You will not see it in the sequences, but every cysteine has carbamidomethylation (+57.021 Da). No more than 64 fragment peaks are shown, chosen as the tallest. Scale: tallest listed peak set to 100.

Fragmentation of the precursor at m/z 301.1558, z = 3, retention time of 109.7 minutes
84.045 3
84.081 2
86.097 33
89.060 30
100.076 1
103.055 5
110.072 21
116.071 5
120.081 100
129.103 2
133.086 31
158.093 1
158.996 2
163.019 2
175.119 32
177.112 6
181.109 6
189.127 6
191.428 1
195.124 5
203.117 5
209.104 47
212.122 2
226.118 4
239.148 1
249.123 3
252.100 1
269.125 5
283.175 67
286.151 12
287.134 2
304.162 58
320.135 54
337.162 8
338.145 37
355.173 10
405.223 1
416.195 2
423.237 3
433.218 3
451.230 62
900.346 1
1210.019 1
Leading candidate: HAEIFER (0.98)
PTMs: none
Formula: C40H60N12O12
Intensity explained: 71%
Measured neutral mass: 900.446 Da
Order taken from the database: H1-A2
Ion assignments: 120.081 F immonium | 451.230 b4 | 304.162 y2 | 320.135 b3-H2O | 209.104 b2 | 338.145 b3 | 86.097 L/I immonium | 175.119 y1 | 110.072 H immonium | 286.151 y2-H2O | 355.173 b6-H2O²⁺ | 181.109 a2 | 226.118 b4²⁺ | 423.237 a4 | 433.218 b4-H2O | 84.045 E-H2O immonium | 287.134 y2-NH3 | 158.093 y1-NH3

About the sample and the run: Sample details: organism: Helicobacter pylori. Proteolysis was carried out with trypsin.